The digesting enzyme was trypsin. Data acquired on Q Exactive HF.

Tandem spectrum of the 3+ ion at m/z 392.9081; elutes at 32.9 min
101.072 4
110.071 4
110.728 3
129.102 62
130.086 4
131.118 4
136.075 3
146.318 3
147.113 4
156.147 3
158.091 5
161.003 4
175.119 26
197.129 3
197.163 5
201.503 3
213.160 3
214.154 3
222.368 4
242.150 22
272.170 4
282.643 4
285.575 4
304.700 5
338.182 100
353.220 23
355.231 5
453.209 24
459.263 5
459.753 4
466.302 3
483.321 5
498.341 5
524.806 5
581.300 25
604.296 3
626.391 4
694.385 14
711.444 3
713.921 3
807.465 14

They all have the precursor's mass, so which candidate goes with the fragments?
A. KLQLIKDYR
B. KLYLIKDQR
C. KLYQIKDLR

A = KLQLIKDYR. Number of matched b and y ions: 8 for A, 2 for B and 2 for C.

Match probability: 0.99
Peak annotations: 101.072 -> Q immonium | 136.075 -> Y immonium | 158.091 -> y1-NH3 | 175.119 -> y1 | 214.154 -> int. LQ-CO | 242.150 -> int. LQ | 282.643 -> y4-NH3^2 | 338.182 -> y2 | 353.220 -> b3-NH3 | 355.231 -> int. LQL | 453.209 -> y3 | 459.263 -> y7-H2O^2 | 459.753 -> y7-NH3^2 | 466.302 -> b4-NH3 | 483.321 -> b4 | 524.806 -> y8^2 | 581.300 -> y4 | 694.385 -> y5 | 807.465 -> y6